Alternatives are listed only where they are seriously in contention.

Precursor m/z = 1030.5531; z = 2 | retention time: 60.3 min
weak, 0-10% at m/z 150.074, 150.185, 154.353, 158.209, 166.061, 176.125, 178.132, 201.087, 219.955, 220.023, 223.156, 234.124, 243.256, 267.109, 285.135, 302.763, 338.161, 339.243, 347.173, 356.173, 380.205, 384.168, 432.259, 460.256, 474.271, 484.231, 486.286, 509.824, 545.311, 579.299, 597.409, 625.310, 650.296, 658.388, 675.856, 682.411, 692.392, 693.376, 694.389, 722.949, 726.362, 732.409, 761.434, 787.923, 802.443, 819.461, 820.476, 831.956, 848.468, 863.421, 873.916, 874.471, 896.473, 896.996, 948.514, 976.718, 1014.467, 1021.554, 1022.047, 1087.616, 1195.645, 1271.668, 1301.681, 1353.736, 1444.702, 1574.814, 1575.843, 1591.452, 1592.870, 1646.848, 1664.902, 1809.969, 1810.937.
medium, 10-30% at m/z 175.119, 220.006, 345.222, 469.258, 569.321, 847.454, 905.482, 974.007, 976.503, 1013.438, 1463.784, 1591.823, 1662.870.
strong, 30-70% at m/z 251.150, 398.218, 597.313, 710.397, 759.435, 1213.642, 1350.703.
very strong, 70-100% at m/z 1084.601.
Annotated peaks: {"y1": 175.119, "y3": 345.222, "y4": 474.271, "y5": 545.311, "y6": 658.388, "y7": 759.435, "y8": 874.471, "y10": 1084.601, "y11": 1213.642, "y12": 1350.703, "y12(2+)": 675.856, "y13": 1463.784, "y13(2+)": 732.409, "y14": 1591.823, "y15": 1662.870, "y15(2+)": 831.956, "y16": 1809.969, "y16(2+)": 905.482, "y17(2+)": 974.007, "b2": 251.150, "b3": 398.218, "b4": 469.258, "b5": 597.313, "b6": 710.397, "b7": 847.454, "b8": 976.503, "b11": 1301.681, "y11-18": 1195.645, "y14-17": 1574.814, "y14-17(2+)": 787.923, "y16-18(2+)": 896.473, "b3-18": 380.205, "b5-18": 579.299, "b6-18": 692.392, "b6-17": 693.376, "a2": 223.156, "a5": 569.321, "a7": 819.461, "precursor-18(2+)": 1021.554, "precursor-17(2+)": 1022.047, "internal AE": 201.087, "internal HE": 267.109, "internal HF": 285.135, "internal FAQ": 347.173, "internal HFA": 356.173, "internal FAQL": 460.256, "internal HFAQ": 484.231, "y1 iso1": 176.125}
Peptide call: LHFAQLHEPIDTLAEAVR
Est. probability: 99%
Mods: none
Monoisotopic mass: 2059.0851 Da
Explained intensity: 81%
Residues the ladder does not order: P9-I10, A16-V17

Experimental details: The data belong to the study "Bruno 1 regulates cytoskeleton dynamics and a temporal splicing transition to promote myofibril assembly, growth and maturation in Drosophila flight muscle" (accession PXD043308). Species of origin: Drosophila melanogaster. Conditions of this sample: material: flight muscle. Digestion of the proteins employed trypsin. Peptides were fragmented with HCD and the spectra were recorded on Q Exactive HF.